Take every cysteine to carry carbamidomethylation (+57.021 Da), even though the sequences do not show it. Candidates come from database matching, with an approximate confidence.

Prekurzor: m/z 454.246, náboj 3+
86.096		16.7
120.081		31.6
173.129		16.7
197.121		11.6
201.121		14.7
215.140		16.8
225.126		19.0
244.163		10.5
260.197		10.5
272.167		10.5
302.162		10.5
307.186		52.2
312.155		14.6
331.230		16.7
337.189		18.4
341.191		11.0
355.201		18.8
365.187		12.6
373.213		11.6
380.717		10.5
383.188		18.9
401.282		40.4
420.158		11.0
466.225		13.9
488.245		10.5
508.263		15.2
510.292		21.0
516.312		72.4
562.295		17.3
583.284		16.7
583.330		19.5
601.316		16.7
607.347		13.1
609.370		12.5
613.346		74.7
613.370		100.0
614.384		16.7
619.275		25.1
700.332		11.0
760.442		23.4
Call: ELSAVTFPDIIR, probability 90%
PTMs: none; Molecular formula: C62H101N15O19; Intensity explained: 54%; Bonds covered: 4 of 11; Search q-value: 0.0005; Order not shown by the fragments: E1-T6, I10-R12
Labelled peaks: y3 at 401.282 | y4 at 516.312 | y5 at 613.370 | y5++ at 307.186 | y6 at 760.442 | y6++ at 380.717 | b6 at 601.316 | y11-H2O++ at 607.347 | b2-H2O at 225.126 | b3-H2O at 312.155 | b4-H2O at 383.188 | a2 at 215.140 | internal LS-CO at 173.129 | internal LS at 201.121 | imm L/I at 86.096 | imm F at 120.081

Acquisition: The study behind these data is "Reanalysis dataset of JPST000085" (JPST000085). Organism: Homo sapiens. Sample details: strain: 585A1 induced pluripotent stem cell line; material: cells. Peptides were produced with trypsin as the protease. The data come from TripleTOF 5600.